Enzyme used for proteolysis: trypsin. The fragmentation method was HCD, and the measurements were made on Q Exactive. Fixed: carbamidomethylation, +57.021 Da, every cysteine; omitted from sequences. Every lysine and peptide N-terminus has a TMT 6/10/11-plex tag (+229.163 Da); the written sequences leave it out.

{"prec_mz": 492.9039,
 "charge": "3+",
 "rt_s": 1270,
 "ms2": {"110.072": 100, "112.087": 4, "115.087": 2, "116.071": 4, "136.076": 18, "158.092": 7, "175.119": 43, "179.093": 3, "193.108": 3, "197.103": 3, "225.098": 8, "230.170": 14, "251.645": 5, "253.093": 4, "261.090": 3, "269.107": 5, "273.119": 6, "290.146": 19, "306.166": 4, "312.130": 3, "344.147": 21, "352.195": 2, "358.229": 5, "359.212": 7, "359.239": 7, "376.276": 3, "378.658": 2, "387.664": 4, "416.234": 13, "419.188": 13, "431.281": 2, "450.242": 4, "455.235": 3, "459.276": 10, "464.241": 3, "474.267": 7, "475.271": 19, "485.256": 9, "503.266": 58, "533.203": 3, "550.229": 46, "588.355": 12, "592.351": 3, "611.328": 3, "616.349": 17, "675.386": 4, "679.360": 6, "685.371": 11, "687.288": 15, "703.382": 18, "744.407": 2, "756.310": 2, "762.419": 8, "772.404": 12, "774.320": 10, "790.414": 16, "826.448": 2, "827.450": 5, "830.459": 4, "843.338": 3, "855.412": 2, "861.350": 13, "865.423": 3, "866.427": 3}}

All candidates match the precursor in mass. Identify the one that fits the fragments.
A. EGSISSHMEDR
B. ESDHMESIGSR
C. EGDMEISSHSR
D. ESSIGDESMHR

Option A: EGSISSHMEDR. Matched b and y fragment ions: 16 for A, 2 for B, 3 for C and 5 for D.

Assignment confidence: 99%
Fragment ions: 110.072 = imm. H | 112.087 = imm. R-NH3 | 158.092 = y1-NH3 | 175.119 = y1 | 197.103 = internal SH-CO | 225.098 = internal SH | 230.170 = tag ion | 261.090 = internal ME | 269.107 = internal HM | 273.119 = y2-NH3 | 290.146 = y2 | 312.130 = internal SSH | 344.147 = y5^2+ | 359.212 = b1 | 378.658 = y6-H2O^2+ | 387.664 = y6^2+ | 416.234 = b2 | 419.188 = y3 | 455.235 = b7-H2O^2+ | 464.241 = b7^2+ | 475.271 = a3 | 485.256 = b3-H2O | 503.266 = b3 | 533.203 = y4-NH3 | 550.229 = y4 | 588.355 = a4 | 616.349 = b4 | 675.386 = a5 | 685.371 = b5-H2O | 687.288 = y5 | 703.382 = b5 | 756.310 = y6-H2O | 762.419 = a6 | 772.404 = b6-H2O | 774.320 = y6 | 790.414 = b6 | 843.338 = y7-H2O | 861.350 = y7